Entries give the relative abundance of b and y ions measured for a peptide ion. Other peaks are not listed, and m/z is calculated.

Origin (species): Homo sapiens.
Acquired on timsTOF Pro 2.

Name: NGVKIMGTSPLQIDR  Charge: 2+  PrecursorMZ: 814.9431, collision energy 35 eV
-----
512.32   100.0 (b5)
888.46   93.5 (b9)
741.43   90.2 (y6)
1117.57   73.8 (y10)
643.36   72.9 (b6)
1230.65   69.7 (y11)
929.51   66.4 (y8)
801.43   56.5 (b8)
828.46   45.1 (y7)
986.53   31.2 (y9)
-----

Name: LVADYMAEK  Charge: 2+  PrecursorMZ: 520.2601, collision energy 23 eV
-----
347.19   100.0 (y3)
827.36   78.1 (y7)
213.16   69.5 (b2)
756.32   65.7 (y6)
641.30   55.7 (y5)
926.43   42.4 (y8)
-----

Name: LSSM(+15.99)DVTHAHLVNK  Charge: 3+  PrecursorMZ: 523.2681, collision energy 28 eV
-----
727.86   100.0 (y13++)
548.25   96.5 (b10++)
261.16   89.6 (y2)
509.79   88.2 (y9++)
305.69   72.9 (y5++)
681.40   72.9 (y6)
610.37   69.4 (y5)
750.33   60.4 (b7)
649.29   56.2 (b6)
567.31   50.0 (y10++)
473.31   48.6 (y4)
640.82   47.9 (y11++)
919.51   44.4 (y8)
818.46   39.6 (y7)
1095.49   22.9 (b10)
-----

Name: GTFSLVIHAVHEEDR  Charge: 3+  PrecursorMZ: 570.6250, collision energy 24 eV
-----
659.35   100.0 (y11++)
581.82   97.5 (b11++)
290.15   96.4 (y2)
553.27   96.4 (y9++)
496.73   95.4 (y8++)
306.14   91.3 (b3)
685.29   86.2 (y5)
776.40   82.7 (y13++)
702.87   71.4 (y12++)
784.36   71.4 (y6)
548.23   69.9 (y4)
602.81   65.8 (y10++)
855.40   60.2 (y7)
1105.54   44.9 (y9)
605.33   40.8 (b6)
992.45   40.3 (y8)
768.38   31.1 (b14++)
-----

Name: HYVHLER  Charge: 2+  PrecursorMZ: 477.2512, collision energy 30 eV
-----
816.44   100.0 (y6)
301.13   68.5 (b2)
537.26   68.5 (b4)
554.30   53.7 (y4)
417.25   45.6 (y3)
400.20   44.3 (b3)
653.37   40.3 (y5)
-----

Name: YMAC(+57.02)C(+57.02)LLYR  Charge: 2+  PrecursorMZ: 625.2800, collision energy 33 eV
-----
955.45   100.0 (y7)
295.11   41.0 (b2)
884.41   40.1 (y6)
338.18   39.6 (y2)
564.35   31.2 (y4)
724.38   31.0 (y5)
451.27   20.9 (y3)
526.18   18.6 (b4)
1086.49   17.8 (y8)
366.15   16.9 (b3)
-----

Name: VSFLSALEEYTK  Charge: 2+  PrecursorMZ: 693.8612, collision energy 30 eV
-----
940.46   100.0 (y8)
669.31   71.7 (y5)
782.39   66.8 (y6)
540.27   62.7 (y4)
534.29   54.9 (b5)
447.26   51.7 (b4)
1139.56   48.8 (b10)
847.46   43.8 (b8)
411.22   43.0 (y3)
1287.65   42.2 (y11)
853.43   39.7 (y7)
976.50   39.4 (b9)
1240.61   37.7 (b11)
334.18   36.5 (b3)
605.33   36.5 (b6)
1053.55   28.7 (y9)
718.41   25.8 (b7)
1200.61   19.3 (y10)
-----

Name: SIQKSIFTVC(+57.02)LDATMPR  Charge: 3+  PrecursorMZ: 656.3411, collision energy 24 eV
-----
453.26   100.0 (b8++)
482.22   95.3 (y8++)
690.32   95.3 (y6)
639.35   94.4 (b11++)
502.79   87.8 (b9++)
732.38   78.9 (b13++)
402.21   75.6 (y7++)
504.26   74.2 (y4)
575.30   72.3 (y5)
582.28   69.5 (y10++)
963.44   68.1 (y8)
582.81   64.3 (b10++)
696.86   63.9 (b12++)
804.46   60.1 (b7)
1163.55   54.4 (y10)
782.91   53.0 (b14++)
803.41   41.8 (y7)
272.17   36.2 (y2)
1164.61   29.6 (b10)
657.39   23.9 (b6)
1004.58   16.4 (b9)
-----

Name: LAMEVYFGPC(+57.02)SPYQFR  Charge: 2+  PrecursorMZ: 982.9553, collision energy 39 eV
-----
445.21   100.0 (b4)
544.28   79.2 (b5)
1054.48   78.6 (y8)
797.39   76.2 (y6)
854.41   74.4 (b7)
322.19   72.0 (y2)
707.34   69.6 (b6)
710.36   69.6 (y5)
1111.50   56.0 (y9)
1421.63   52.4 (y11)
1258.57   51.8 (y10)
911.43   42.8 (b8)
1168.52   31.5 (b10)
-----

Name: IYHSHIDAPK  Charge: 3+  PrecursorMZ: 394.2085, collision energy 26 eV
-----
452.74   100.0 (y8++)
384.21   81.7 (y7++)
315.20   66.9 (y3)
414.21   63.5 (b3)
430.23   63.5 (y4)
751.39   63.5 (b6)
866.42   58.8 (b7)
767.40   58.1 (y7)
638.30   54.1 (b5)
680.37   52.7 (y6)
904.46   48.7 (y8)
543.31   42.6 (y5)
244.17   37.8 (y2)
501.25   33.8 (b4)
433.71   16.2 (b7++)
-----

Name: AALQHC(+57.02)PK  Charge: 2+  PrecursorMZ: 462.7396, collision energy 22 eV
-----
681.31   100.0 (b6)
669.31   79.8 (y5)
782.40   78.9 (y6)
256.17   73.2 (b3)
853.43   53.5 (y7)
404.20   52.1 (y3)
541.26   41.3 (y4)
521.28   17.8 (b5)
-----

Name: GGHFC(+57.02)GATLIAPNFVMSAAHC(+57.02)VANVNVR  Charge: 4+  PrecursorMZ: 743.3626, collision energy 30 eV
-----
543.26   100.0 (b11++)
764.38   51.1 (y14++)
978.98   49.7 (y18++)
901.40   48.4 (b9)
687.27   41.7 (b7)
894.94   41.7 (y16++)
591.79   39.8 (b12++)
943.46   38.5 (y17++)
837.91   37.2 (y15++)
451.20   35.8 (b9++)
507.74   35.3 (b10++)
714.85   30.5 (y13++)
788.31   27.5 (b8)
771.45   22.7 (y7)
1014.48   22.2 (b10)
1035.52   21.4 (y19++)
931.48   20.6 (y8)
771.88   20.1 (b15++)
1085.52   19.3 (b11)
570.29   12.0 (y10++)
1210.61   11.5 (y11)
-----

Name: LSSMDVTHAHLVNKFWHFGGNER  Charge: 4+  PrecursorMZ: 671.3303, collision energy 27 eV
-----
906.46   100.0 (y15++)
974.99   90.9 (y16++)
696.33   87.2 (y11++)
532.25   86.1 (y5)
501.73   80.8 (y8++)
870.94   78.1 (y14++)
679.32   70.1 (y6)
540.25   53.5 (b10++)
816.37   51.9 (y7)
1025.51   51.9 (y17++)
871.40   45.5 (b8)
-----